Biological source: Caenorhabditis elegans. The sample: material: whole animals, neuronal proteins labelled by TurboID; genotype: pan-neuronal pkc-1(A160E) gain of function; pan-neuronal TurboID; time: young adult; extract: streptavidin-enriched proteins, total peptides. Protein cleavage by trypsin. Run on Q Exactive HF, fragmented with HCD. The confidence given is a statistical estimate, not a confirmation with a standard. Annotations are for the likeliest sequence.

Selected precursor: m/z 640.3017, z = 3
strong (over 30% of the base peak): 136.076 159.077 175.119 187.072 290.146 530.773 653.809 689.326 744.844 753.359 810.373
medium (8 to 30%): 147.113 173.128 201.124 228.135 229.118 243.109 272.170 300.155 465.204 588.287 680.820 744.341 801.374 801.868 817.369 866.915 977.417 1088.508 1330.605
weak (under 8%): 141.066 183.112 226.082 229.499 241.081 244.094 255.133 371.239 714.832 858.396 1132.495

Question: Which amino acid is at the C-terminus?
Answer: Arginine, i.e. R.

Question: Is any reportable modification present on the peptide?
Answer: The answer is no.

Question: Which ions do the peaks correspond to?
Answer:
  175.119 y1
  290.146 y2
  530.773 y8^2+
  588.287 y9^2+
  653.809 y10^2+
  689.326 y11^2+
  753.359 y12^2+
  810.373 y13^2+
  866.915 y14^2+
  187.072 b2
  300.155 b3
  744.341 b7
  744.844 y12-NH3^2+
  801.374 y13-H2O^2+
  801.868 y13-NH3^2+
  159.077 a2
  228.135 internal-LN
  243.109 internal-NQ

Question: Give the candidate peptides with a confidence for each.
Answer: DALNQAMDEEIKRDDR - confident

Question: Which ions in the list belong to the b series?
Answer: b2, b3 and b7.

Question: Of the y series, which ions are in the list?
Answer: y1, y2, y8, y9, y10, y11, y12, y13 and y14.

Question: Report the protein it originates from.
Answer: Pyruvate dehydrogenase E1 component subunit beta, mitochondrial (pdhb-1, O44451), residues 29 to 44.